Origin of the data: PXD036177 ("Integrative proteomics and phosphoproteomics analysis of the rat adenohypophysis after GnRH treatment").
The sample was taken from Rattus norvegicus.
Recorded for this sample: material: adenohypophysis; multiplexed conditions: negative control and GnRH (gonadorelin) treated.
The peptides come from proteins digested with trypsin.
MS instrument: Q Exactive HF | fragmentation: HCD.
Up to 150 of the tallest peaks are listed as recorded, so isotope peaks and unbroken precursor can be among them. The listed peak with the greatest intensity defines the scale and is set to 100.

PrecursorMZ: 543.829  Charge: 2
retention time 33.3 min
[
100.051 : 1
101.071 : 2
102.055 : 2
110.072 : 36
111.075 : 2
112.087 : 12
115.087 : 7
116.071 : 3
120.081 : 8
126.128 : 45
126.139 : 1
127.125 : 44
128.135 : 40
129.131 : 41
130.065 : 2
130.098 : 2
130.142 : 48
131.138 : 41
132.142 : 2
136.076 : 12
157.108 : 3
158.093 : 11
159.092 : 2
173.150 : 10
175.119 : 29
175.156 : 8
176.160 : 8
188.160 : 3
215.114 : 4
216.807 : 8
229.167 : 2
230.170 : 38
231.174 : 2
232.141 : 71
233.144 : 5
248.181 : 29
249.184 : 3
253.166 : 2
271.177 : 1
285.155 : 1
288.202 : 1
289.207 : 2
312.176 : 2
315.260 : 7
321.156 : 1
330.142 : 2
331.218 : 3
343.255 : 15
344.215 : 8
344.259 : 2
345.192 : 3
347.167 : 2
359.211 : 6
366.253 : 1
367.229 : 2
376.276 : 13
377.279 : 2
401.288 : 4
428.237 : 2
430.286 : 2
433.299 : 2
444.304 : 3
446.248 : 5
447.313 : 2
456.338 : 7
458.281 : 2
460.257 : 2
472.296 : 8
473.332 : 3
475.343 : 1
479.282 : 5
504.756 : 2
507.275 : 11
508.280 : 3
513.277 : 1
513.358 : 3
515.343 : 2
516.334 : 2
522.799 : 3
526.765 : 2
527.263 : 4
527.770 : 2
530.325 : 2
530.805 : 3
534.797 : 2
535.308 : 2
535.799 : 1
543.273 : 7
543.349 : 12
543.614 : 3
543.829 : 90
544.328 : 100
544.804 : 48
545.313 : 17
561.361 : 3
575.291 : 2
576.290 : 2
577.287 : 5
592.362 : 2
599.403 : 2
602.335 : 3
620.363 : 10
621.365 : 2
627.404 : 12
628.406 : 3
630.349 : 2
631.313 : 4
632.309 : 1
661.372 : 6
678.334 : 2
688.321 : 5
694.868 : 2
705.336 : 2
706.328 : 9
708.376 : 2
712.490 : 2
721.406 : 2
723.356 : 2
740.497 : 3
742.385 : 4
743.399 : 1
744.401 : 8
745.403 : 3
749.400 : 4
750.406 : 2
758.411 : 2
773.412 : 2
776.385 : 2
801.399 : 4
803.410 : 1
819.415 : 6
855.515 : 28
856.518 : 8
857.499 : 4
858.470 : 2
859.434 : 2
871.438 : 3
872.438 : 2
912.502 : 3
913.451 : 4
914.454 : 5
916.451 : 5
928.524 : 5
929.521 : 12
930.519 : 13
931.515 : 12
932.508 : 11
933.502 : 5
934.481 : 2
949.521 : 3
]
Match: (tmt)-LLGNIDGR
Estimated confidence: 0.99
PTMs: a TMT 6/10/11-plex tag on the N-terminus | Molecular formula: C44[13C]4H84N13[15N]O14 | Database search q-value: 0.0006 | Source protein: Acetyl-coenzyme A transporter 1 (Slc33a1, Q6AYY8) | Location: 165-172 | Taxon: Rattus norvegicus | Residues whose order the peaks leave open: none
Marked peaks: parent^2 M+1 = 544.33 | parent^2 = 543.83 | y2 = 232.14 | reporter = 130.14 | reporter = 126.13 | reporter = 127.13 | reporter = 131.14 | reporter = 129.13 | reporter = 128.14 | cleaved tag = 230.17 | y1 = 175.12 | b6 = 855.52 | b1 = 343.26 | b4 = 627.40 | imm R-17 = 112.09 | y1-17 = 158.09 | b6 M+1 = 856.52 | y7 = 744.40 | a1 = 315.26 | b2 = 456.34 | y2 M+1 = 233.14 | y2-17 = 215.11 | y6 = 631.31 | y7 M+1 = 745.40 | b4 M+1 = 628.41 | y1-18 = 157.11 | b3 = 513.36 | y3-17 = 330.14 | cleaved tag M+1 = 231.17 | reporter M+1 = 132.14 | y4 = 460.26 | b1 M+1 = 344.26 | y3 = 347.17 | internal LGN = 285.16